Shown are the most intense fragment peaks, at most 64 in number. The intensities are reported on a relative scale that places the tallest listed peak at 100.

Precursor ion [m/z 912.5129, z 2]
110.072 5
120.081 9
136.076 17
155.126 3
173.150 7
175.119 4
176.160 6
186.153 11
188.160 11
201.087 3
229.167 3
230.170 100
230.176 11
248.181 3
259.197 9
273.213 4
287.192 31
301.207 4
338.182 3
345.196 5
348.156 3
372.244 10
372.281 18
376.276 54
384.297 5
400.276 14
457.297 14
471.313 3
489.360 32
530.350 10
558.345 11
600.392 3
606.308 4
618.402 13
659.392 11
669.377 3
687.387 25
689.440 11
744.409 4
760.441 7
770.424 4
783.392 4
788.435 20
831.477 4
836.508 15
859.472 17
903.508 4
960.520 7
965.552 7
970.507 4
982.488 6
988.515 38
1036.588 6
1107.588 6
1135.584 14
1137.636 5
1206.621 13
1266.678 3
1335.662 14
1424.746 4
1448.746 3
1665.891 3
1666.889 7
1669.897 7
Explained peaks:
ion	m/z
y1+ +K(tmt)	376.276
y2+ +L	489.360
y3+ +E	618.402
y4+ +A	689.440
y5+ +F	836.508
y6+ +E	965.552
y7+ +A	1036.588
y8+ +T	1137.636
y9+ +E	1266.678
y11+ +GT	1424.746
b1+ +(tmt)-G	287.192
b2+ +L	400.276
b3+ +G	457.297
b4+ +T	558.345
b5+ +E	687.387
b6+ +T	788.435
b7+ +A	859.472
b8+ +E	988.515
b9+ +F	1135.584
b10+ +A	1206.621
b11+ +E	1335.662
b12+ +L	1448.746
y3-H2O+	600.392
b5-H2O+	669.377
b6-H2O+	770.424
b8-H2O+	970.507
a1+	259.197
a2+	372.281
a4+	530.350
a5+	659.392
a6+	760.441
a7+	831.477
a8+	960.520
a9+	1107.588
parent-H2O++	903.508
internal AE	201.087
internal AEF	348.156
imm. F	120.081
intact tag	230.170
Top hit: (tmt)-GLGTETAEFAELK(tmt)
How sure: 99%
Chemical formula: C76[13C]8H136N16[15N]2O26
Monoisotopic mass: 1823.0082 Da
Mass error: +1.7 ppm
Intensity explained: 79%
Protein: CAP-Gly domain-containing linker protein 1 (CLIP1, P30622)
Taxon: Homo sapiens
Observed mass: 1823.011 Da
Order not shown by the fragments: none

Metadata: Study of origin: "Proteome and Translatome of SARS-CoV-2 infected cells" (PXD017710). Taxon: Homo sapiens. The sample: run type: fraction series; material: cells; fraction: 3. enzyme=trypsin. How were the spectra acquired? On Q Exactive HF, using HCD.